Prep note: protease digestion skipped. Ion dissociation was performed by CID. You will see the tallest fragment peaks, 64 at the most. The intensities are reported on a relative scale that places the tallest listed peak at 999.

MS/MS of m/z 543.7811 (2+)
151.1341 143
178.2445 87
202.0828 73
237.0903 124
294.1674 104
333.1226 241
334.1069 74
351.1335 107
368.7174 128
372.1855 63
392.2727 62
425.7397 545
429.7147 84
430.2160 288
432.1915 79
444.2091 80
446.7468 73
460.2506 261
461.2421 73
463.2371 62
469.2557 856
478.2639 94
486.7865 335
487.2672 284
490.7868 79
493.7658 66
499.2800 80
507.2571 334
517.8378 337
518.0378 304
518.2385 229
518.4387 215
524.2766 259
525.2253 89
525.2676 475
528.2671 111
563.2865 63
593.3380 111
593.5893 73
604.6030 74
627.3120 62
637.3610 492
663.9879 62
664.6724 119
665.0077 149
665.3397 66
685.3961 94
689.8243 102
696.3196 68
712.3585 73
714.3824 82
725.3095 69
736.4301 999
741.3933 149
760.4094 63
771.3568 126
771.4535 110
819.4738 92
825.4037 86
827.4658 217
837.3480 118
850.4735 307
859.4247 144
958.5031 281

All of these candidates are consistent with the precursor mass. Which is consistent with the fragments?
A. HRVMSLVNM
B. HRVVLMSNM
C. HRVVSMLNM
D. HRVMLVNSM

(D)
Count of matched b and y ions: 4 for A, 5 for B, 2 for C and 11 for D.

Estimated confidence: secure, 99%
Peak labels:
736.4301	b6
469.2557	b8++
425.7397	b7++
637.3610	b5
850.4735	b7
460.2506	b8-H2O++
524.2766	b4
333.1226	y3-H2O
368.7174	b6++
237.0903	y2
351.1335	y3
294.1674	b2
432.1915	y4-H2O
334.1069	y3-NH3
202.0828	internal NS
563.2865	y5